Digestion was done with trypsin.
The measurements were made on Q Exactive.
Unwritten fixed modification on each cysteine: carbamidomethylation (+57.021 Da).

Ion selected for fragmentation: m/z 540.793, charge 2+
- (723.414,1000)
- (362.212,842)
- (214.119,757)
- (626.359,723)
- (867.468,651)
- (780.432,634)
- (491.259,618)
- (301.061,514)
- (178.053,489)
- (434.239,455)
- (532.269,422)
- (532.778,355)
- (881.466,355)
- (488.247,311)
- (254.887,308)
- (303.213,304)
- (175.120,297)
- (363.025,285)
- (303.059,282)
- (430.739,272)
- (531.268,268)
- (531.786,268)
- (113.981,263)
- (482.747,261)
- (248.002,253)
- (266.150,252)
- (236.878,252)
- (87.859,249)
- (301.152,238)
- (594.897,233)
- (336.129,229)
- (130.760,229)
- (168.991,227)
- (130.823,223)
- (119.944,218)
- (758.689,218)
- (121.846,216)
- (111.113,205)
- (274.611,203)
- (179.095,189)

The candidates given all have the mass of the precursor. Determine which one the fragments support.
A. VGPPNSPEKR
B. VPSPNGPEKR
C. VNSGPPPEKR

The answer is VNSGPPPEKR, option C. b and y ions matched in the spectrum: 3 for A, 3 for B and 11 for C.

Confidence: 99%
Assigned peaks:
y1+ 175.120
b2+ 214.119
b3+ 301.152
y2+ 303.213
y6++ 362.212
y8++ 434.239
y9-NH3++ 482.747
y9++ 491.259
parent-H2O++ 531.786
y5+ 626.359
y6+ 723.414
y7+ 780.432
y8+ 867.468